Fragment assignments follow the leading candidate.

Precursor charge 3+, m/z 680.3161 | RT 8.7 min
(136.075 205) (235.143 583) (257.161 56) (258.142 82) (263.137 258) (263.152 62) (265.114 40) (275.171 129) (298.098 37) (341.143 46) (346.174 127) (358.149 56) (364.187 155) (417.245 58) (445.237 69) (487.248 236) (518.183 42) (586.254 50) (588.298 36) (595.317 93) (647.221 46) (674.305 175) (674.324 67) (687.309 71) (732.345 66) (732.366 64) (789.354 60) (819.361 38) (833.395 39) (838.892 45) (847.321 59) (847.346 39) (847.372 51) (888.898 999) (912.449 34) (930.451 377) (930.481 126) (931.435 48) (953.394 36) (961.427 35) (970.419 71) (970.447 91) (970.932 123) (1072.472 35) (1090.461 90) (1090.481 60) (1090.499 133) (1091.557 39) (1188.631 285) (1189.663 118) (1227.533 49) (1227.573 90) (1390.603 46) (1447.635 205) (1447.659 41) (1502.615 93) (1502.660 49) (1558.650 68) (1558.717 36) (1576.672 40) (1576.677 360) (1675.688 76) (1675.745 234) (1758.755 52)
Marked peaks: 275.171 -> y2 +QK, 487.248 -> y4 +PD, 588.298 -> y5 +T, 732.345 -> y7 +GS, 833.395 -> y8 +T, 930.451 -> y9 +P, 1090.481 -> y10 +C(cam), 1227.533 -> y11 +H, 1390.603 -> y12 +Y, 1447.635 -> y13 +G, 1576.672 -> y14 +E, 1675.745 -> y15 +V, 888.898 -> y16²⁺ +T, 970.419 -> y17²⁺ +Y, 263.137 -> b2 +VY, 364.187 -> b3 +T, 257.161 -> y2-H2O, 258.142 -> y2-NH3, 912.449 -> y9-H2O, 1072.472 -> y10-H2O, 1558.650 -> y14-H2O, 1758.755 -> y16-H2O, 961.427 -> y17-H2O²⁺, 346.174 -> b3-H2O, 445.237 -> b4-H2O, 931.435 -> b8-H2O, 235.143 -> a2, 674.305 -> prec-H2O³⁺, 298.098 -> int HC(cam), 341.143 -> int PDQ, 358.149 -> int GYH, 518.183 -> int GYHC(cam), 136.075 -> imm(Y)
Putative IDs:
1) VYTVEGYHC(cam)PTGSTPDQK - 99%
PTMs: carbamidomethylation on C9
Calculated mass: 2037.9102 Da
Precursor error: +8.0 ppm
Bond coverage: 14 of 17
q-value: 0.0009
Species: Pseudomonas syringae
Precursor neutral mass: 2037.926 Da
Stretches of unproven order: G12-S13, P15-D16, Q17-K18

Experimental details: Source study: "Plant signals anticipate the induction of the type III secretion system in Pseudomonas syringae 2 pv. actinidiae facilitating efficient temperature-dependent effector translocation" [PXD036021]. The sample was obtained from Pseudomonas syringae. Secretome of Pseudomonas syringae pv. actinidiae biovar 3 was compared after 24 h in hrp-inducing minimal medium with or without kiwifruit or tomato leaf extract. The study asks how plant signals and temperature affect type III secretion and protein secretion. Digest: trypsin. Which instrument? TripleTOF 5600.